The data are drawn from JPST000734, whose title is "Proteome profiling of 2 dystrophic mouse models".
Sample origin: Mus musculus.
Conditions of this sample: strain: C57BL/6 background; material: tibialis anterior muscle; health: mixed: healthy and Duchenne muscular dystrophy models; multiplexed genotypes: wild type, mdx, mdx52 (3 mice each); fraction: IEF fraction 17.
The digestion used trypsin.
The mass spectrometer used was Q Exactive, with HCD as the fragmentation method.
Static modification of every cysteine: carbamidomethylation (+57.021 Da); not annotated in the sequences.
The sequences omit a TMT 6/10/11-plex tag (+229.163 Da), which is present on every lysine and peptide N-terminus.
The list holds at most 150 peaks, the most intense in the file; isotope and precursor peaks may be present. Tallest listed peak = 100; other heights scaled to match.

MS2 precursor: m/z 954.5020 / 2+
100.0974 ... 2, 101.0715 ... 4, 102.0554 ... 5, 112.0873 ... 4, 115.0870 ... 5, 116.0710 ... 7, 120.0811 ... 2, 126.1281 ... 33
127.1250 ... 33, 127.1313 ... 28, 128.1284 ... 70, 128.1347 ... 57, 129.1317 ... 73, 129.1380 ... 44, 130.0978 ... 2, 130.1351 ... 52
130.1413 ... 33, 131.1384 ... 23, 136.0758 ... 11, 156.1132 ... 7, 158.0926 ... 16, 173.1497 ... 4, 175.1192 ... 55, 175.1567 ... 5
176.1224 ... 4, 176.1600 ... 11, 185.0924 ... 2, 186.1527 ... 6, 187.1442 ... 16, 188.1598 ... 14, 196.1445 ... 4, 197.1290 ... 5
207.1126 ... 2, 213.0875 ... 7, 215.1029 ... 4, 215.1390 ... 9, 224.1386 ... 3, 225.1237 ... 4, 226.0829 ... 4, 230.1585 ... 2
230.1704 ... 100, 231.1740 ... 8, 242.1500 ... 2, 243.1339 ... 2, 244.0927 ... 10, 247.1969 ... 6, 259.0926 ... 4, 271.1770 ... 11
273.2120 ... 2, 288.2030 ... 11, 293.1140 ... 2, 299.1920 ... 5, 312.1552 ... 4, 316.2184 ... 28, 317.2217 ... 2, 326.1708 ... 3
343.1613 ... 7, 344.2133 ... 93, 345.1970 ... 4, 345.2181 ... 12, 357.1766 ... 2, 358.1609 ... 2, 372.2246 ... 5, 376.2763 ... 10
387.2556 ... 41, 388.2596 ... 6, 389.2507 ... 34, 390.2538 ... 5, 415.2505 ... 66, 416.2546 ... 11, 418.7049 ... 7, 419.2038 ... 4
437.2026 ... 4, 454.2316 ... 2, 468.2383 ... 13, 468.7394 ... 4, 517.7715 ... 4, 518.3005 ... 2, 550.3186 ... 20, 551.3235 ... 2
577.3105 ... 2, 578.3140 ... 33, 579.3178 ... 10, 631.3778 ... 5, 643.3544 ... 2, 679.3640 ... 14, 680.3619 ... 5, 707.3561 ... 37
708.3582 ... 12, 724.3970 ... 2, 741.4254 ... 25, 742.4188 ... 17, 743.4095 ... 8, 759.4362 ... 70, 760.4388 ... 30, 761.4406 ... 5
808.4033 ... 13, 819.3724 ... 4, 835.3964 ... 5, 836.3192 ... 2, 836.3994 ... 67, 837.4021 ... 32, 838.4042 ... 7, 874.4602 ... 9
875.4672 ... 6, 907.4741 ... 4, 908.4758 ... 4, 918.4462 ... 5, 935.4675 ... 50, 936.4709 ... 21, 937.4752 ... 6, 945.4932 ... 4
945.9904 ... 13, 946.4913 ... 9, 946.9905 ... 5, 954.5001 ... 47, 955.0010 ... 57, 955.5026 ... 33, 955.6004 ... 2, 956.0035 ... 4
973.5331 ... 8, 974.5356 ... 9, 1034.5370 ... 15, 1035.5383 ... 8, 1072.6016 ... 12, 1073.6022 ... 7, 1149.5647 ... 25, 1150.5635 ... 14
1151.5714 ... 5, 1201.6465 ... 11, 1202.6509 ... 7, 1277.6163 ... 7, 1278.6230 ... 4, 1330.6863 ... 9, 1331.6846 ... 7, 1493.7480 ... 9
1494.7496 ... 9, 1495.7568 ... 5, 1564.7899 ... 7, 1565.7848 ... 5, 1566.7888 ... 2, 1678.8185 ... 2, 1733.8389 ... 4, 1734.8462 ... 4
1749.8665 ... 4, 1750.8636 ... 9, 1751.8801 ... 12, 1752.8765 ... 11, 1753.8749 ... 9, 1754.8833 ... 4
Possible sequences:
1. NAYEEVVDQLETLR	99%
Chemical formula: C80[13C]4H135N20[15N]O29
Theoretical neutral mass: 1906.9839 Da
Mass error: +2.9 ppm
Matched intensity: 88%
Protein match: Myosin, heavy polypeptide 13, skeletal muscle (Myh13, B1AR69)
Organism: Mus musculus
Measured neutral mass: 1906.989 Da
What each peak is:
mz,ion
101.0715,imm. Q
102.0554,imm. E
112.0873,imm. R-NH3
126.1281,reporter
127.1250,reporter
127.1313,reporter
128.1284,reporter
128.1347,reporter
129.1317,reporter
129.1380,reporter
130.1351,reporter
130.1413,reporter
131.1384,reporter
136.0758,imm. Y
158.0926,y1-NH3
175.1192,y1
176.1224,y1 M+1
187.1442,internal TL-CO
197.1290,internal TL-H2O
215.1029,internal VD
215.1390,internal TL
225.1237,internal LE-H2O
230.1704,tag ion
231.1740,tag ion M+1
242.1500,internal QL
243.1339,internal LE
244.0927,internal DQ
259.0926,internal EE
271.1770,y2-NH3
288.2030,y2
293.1140,internal YE
316.2184,a1
317.2217,a1 M+1
343.1613,internal VDQ
344.2133,b1
345.2181,b1 M+1
357.1766,internal DQL
358.1609,internal EEV
372.2246,y3-NH3
387.2556,a2
388.2596,a2 M+1
389.2507,y3
390.2538,y3 M+1
415.2505,b2
416.2546,b2 M+1
550.3186,a3
551.3235,a3 M+1
578.3140,b3
579.3178,b3 M+1
631.3778,y5
679.3640,a4
680.3619,a4 M+1
707.3561,b4
708.3582,b4 M+1
741.4254,y6-H2O
759.4362,y6
760.4388,y6 M+1
761.4406,y6 M+2
808.4033,a5
819.3724,b5-NH3
836.3994,b5
837.4021,b5 M+1
838.4042,b5 M+2
874.4602,y7
875.4672,y7 M+1
907.4741,a6
908.4758,a6 M+1
918.4462,b6-NH3
935.4675,b6
936.4709,b6 M+1
937.4752,b6 M+2
945.4932,p-H2O 2+
945.9904,p-NH3 2+
946.4913,p-NH3 2+ M+1
946.9905,p-NH3 2+ M+2
954.5001,p 2+
955.0010,p 2+ M+1
955.5026,p 2+ M+2
956.0035,p 2+ M+3
973.5331,y8
974.5356,y8 M+1
1034.5370,b7
1035.5383,b7 M+1
1072.6016,y9
1073.6022,y9 M+1
1149.5647,b8
1150.5635,b8 M+1
1151.5714,b8 M+2
1201.6465,y10
1202.6509,y10 M+1
1277.6163,b9
1278.6230,b9 M+1
1330.6863,y11
1331.6846,y11 M+1
1493.7480,y12
1494.7496,y12 M+1
1495.7568,y12 M+2
1564.7899,y13
1565.7848,y13 M+1
1566.7888,y13 M+2